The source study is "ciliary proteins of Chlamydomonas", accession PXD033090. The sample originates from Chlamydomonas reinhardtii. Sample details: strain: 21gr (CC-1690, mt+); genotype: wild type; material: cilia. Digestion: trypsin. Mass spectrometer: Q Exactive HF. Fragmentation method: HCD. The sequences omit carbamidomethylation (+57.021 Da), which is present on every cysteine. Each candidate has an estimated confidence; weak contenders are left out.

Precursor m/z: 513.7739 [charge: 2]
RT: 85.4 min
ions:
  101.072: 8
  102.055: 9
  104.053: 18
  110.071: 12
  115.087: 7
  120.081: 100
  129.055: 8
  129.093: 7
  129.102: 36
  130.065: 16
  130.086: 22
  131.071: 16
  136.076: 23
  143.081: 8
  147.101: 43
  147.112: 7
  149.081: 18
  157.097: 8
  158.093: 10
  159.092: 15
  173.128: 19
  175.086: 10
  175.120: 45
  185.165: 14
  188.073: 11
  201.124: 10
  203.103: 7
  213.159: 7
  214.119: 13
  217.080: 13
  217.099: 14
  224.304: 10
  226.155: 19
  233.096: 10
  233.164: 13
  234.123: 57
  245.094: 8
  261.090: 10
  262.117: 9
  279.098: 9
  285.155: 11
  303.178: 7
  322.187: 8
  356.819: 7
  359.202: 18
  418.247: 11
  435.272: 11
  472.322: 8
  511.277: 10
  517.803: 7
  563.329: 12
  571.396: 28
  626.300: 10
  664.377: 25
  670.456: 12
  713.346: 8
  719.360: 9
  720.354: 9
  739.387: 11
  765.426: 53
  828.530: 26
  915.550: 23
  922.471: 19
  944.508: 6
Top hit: NFTTQLFR 0.99
Modifications: none; Chemical formula: C47H71N13O13; Error: +3.7 ppm; Backbone bonds with an ion: 6 of 7; Source protein: Uncharacterized protein (CHLRE_06g308000v5, A0A2K3DRH4); Residues: 1371-1378; Observed mass: 1025.533 Da; Residues whose order the peaks leave open: N1-F2
Labelled peaks:
  120.08 immonium F
  234.12 a2
  765.43 y6
  175.12 y1
  664.38 y5
  563.33 y4
  418.25 y3-NH3
  435.27 y3
  158.09 y1-NH3
  262.12 b2
  245.09 b2-NH3
  101.07 immonium Q
  322.19 y2